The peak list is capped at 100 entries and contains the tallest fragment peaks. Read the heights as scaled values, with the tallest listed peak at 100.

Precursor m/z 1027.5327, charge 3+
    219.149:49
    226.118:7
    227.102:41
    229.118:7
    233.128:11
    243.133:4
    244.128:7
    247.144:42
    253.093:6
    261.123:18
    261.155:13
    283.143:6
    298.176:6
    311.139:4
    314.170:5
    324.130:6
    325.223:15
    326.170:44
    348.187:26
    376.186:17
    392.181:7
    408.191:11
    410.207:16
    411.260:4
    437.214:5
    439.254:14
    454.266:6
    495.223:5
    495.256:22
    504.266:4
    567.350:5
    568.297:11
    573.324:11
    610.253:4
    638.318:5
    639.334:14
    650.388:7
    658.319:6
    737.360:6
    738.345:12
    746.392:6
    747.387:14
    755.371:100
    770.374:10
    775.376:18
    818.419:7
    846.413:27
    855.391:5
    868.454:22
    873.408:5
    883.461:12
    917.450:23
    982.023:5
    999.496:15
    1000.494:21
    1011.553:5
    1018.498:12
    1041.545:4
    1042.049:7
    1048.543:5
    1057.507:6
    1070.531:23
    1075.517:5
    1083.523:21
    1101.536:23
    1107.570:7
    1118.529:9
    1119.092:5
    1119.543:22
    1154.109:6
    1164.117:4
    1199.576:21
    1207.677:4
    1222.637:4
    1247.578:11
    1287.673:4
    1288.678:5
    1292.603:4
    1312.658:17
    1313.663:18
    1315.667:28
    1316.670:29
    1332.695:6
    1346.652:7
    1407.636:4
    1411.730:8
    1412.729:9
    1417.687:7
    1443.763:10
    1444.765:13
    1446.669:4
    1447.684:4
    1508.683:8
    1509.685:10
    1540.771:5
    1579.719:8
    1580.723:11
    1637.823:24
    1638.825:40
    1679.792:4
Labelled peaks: y2 +NK at 261.155; y3 +S at 348.187; y4 +F at 495.256; y5 +Y at 658.319; y6 +P at 755.371; y7 +L at 868.454; y8 +M at 999.496; y9 +A at 1070.531; y10 +E at 1199.576; y11 +L at 1312.658; y12 +V at 1411.730; y13 +E at 1540.771; y14 +P at 1637.823; y15²⁺ +K at 883.461; b2 +FV at 247.144; b3 +Y at 410.207; b5 +LD at 638.318; b6 +H at 775.376; b7 +A at 846.413; b8 +A at 917.450; b9 +T at 1018.498; b10 +T at 1119.543; b12 +PV at 1315.667; b13 +K at 1443.763; b19²⁺ at 1041.545; y2-NH3 at 244.128; y6-H2O at 737.360; y6-NH3 at 738.345; b9-H2O at 1000.494; b10-H2O at 1101.536; a2 at 219.149; a6 at 747.387; a7 at 818.419; a12 at 1287.673; int(PE) at 227.102; int(LD) at 229.118; int(PY-CO) at 233.128; int(LE) at 243.133; int(DH) at 253.093; int(PY) at 261.123; int(YF-CO) at 283.143; int(TPV) at 298.176; int(YF) at 311.139; int(LEA) at 314.170; int(DHA) at 324.130; int(PVK) at 325.223; int(PEV) at 326.170; int(YLD) at 392.181; int(PYF) at 408.191; int(LDHA) at 437.214; int(PEVL) at 439.254; int(VKPE) at 454.266; int(PYFS) at 495.223; int(PEVLE) at 568.297; int(PEVLEA) at 639.334; int(PVKPEV) at 650.388; b19²⁺+i at 1042.049; a12+i at 1288.678; y11+i at 1313.663; b12+i at 1316.670; y12+i at 1412.729; b13+i at 1444.765; y14+i at 1638.825
Candidate: FVYLDHAATTPVKPEVLEAMLPYFSNK
ID confidence: firm, 99%
Mods: none | Precursor mass error: +1.1 ppm | Explained intensity: 80% | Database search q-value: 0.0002 | Stretches of unproven order: F1-V2, L4-D5, P11-V12, N26-K27

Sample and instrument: Sample details: organism: SEM1b microbial consortium (Ruminiclostridium thermocellum, Coprothermobacter proteolyticus, Methanothermobacter thermautotrophicus and others); material: cells from culture; medium: spruce cellulose medium; time: 13 h. Proteins were cut into peptides with trypsin. Note that the data were acquired on Q Exactive with HCD fragmentation.